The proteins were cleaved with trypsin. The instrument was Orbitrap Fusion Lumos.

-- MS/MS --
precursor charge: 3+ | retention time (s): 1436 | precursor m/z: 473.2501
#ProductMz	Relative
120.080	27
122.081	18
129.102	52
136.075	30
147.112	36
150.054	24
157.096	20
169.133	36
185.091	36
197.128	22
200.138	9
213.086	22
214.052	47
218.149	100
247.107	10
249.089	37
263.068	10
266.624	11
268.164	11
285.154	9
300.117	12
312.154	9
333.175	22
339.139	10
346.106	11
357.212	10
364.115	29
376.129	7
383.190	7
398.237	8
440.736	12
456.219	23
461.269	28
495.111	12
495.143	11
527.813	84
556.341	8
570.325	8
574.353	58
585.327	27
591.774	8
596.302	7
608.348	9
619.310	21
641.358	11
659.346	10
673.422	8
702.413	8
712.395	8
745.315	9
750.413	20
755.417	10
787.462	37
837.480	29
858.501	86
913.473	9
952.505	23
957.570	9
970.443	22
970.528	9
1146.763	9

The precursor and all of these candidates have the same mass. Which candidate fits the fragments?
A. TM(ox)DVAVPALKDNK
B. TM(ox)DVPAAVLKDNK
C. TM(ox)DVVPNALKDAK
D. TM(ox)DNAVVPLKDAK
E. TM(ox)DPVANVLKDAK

E. b and y ion matches: 5 for A, 7 for B, 9 for C, 9 for D and 14 for E.

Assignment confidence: 0.99
Fragment ions: 147.112 is y1; 218.149 is y2; 333.175 is y3; 461.269 is y4; 574.353 is y5; 673.422 is y6; 787.462 is y7; 858.501 is y8; 957.570 is y9; 527.813 is y10^2; 585.327 is y11^2; 249.089 is b2; 364.115 is b3; 745.315 is b7; 129.102 is y1-H2O; 200.138 is y2-H2O; 556.341 is y5-H2O; 185.091 is b2-CH4SO; 300.117 is b3-CH4SO; 346.106 is b3-H2O; 169.133 is internal-PV-CO; 197.128 is internal-PV; 213.086 is internal-DP; 263.068 is internal-M(ox)D; 268.164 is internal-PVA; 285.154 is internal-VAN; 312.154 is internal-DPV; 357.212 is internal-LKD; 383.190 is internal-DPVA; 398.237 is internal-ANVL